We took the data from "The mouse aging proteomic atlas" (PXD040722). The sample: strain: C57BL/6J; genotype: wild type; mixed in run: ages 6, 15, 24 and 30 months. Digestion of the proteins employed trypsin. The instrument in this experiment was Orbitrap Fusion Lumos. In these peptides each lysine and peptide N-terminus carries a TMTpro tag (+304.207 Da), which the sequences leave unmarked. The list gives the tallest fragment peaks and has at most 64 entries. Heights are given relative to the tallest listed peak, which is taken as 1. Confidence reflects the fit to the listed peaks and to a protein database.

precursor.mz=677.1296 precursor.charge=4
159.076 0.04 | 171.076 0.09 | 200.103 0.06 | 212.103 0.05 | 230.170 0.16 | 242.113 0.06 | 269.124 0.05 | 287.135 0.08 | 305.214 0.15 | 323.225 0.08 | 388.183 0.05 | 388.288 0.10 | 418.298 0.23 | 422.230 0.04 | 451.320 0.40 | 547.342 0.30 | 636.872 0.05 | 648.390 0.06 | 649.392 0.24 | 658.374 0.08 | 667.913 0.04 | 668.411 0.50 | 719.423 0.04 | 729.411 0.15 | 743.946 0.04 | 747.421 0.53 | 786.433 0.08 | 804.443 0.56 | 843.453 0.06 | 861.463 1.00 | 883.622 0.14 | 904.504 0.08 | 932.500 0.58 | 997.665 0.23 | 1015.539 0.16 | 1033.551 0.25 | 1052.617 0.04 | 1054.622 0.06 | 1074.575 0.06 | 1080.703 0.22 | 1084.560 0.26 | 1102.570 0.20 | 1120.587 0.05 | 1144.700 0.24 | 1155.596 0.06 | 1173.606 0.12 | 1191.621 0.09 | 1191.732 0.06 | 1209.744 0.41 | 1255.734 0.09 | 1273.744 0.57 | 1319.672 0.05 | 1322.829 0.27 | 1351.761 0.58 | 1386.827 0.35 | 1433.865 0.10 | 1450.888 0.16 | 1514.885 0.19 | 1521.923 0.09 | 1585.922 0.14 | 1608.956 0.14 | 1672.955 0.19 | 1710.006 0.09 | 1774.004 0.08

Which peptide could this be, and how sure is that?
LEEAGGATSAQIEM[Oxidation]NKK 0.99

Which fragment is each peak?
861.46 [b(6)+], 932.50 [b(7)+], 1273.74 [y(5)+], 804.44 [b(5)+], 747.42 [b(4)+], 1209.74 [y(5)-CH4SO+], 451.32 [y(1)+], 1386.83 [y(6)+], 547.34 [b(2)+], 1322.83 [y(6)-CH4SO+], 1033.55 [b(8)+], 1144.70 [y(4)+], 997.67 [y(3)+], 418.30 [b(1)+], 1080.70 [y(4)-CH4SO+], 1102.57 [b(9)-H2O+], 1672.96 [y(9)+], 1514.89 [y(7)+], 1015.54 [b(8)-H2O+], 1450.89 [y(7)-CH4SO+], 305.21 [whole tag], 729.41 [b(4)-H2O+], 883.62 [y(2)+], 1608.96 [y(9)-CH4SO+], 1585.92 [y(8)+], 1173.61 [b(10)-H2O+], 1710.01 [y(10)-CH4SO+], 1255.73 [y(5)-H2O+], 1521.92 [y(8)-CH4SO+], 1191.62 [b(10)+], 1774.00 [y(10)+], 287.14 [internal SAQ], 904.50 [a(7)+], 786.43 [b(5)-H2O+], 658.37 [b(3)-H2O+], 200.10 [internal AQ], 648.39 [a(3)+], 843.45 [b(6)-H2O+], 1319.67 [b(11)+], 1120.59 [b(9)+], 388.18 [internal TSAQ], 269.12 [internal SAQ-H2O], 159.08 [internal SA], 719.42 [a(4)+]